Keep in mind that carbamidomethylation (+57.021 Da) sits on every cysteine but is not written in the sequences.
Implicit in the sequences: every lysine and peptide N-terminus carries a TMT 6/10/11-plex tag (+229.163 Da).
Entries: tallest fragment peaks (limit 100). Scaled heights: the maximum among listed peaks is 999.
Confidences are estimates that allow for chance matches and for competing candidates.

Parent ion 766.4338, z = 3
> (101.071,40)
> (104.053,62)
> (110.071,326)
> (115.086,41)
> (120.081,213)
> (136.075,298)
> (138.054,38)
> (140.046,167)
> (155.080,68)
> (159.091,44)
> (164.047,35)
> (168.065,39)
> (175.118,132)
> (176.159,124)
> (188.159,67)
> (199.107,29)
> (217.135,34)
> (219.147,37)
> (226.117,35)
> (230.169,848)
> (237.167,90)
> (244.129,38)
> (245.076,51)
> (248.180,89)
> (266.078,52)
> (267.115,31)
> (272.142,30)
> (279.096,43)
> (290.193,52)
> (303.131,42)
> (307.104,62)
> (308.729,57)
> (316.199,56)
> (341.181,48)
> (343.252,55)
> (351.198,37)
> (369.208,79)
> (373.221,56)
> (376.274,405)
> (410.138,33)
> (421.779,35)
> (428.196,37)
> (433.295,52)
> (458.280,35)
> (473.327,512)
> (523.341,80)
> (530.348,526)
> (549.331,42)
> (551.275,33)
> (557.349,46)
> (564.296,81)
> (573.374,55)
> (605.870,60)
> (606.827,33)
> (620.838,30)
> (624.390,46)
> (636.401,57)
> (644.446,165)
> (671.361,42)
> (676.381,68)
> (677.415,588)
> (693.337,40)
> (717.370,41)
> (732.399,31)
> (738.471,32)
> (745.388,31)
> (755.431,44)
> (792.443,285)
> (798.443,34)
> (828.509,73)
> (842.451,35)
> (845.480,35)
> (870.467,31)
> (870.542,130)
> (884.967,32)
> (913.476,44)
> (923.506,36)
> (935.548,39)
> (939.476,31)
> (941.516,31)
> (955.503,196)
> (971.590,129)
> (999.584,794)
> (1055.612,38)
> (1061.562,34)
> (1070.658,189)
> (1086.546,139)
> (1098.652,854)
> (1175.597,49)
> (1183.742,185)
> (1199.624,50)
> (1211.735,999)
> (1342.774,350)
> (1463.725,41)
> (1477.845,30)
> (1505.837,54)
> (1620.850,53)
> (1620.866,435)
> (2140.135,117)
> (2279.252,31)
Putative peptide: GKPEEVLMYDFGPK
Estimated confidence: almost certain
PTMs: only the fixed ones
Formula: C98[13C]12H172N19[15N]3O28S
Calculated mass: 2296.2746 Da
Error: +2.2 ppm
Matched intensity: 69%
Bonds covered: 11 of 13
Source protein: Methyltransferase type 11 domain-containing protein (NEMVEDRAFT_v1g178601, A7RJ18)
Measured neutral mass: 2296.280 Da
Order not fixed by the main ion series: G1-K2, P3-E4
Ion assignments:
| m/z | ion |
|---|---|
| 104.053 | Imm-M |
| 120.081 | Imm-F |
| 136.075 | Imm-Y |
| 155.080 | int(GP) |
| 230.169 | whole tag |
| 237.167 | y2++ |
| 279.096 | int(YD) |
| 376.274 | y1+ |
| 410.138 | int(MYD) |
| 473.327 | y2+ |
| 530.348 | y3+ |
| 644.446 | b2+ |
| 677.415 | y4+ |
| 792.443 | y5+ |
| 870.542 | b4+ |
| 955.503 | y6+ |
| 971.590 | a5+ |
| 999.584 | b5+ |
| 1070.658 | a6+ |
| 1086.546 | y7+ |
| 1098.652 | b6+ |
| 1183.742 | a7+ |
| 1199.624 | y8+ |
| 1211.735 | b7+ |
| 1342.774 | b8+ |
| 1477.845 | a9+ |
| 1505.837 | b9+ |
| 1620.866 | b10+ |

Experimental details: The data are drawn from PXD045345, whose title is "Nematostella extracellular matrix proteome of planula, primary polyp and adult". Derived from Nematostella vectensis. Recorded for this sample: material: decellularized mesoglea (extracellular matrix). Digestion enzyme: trypsin. The peptides were measured on Q Exactive.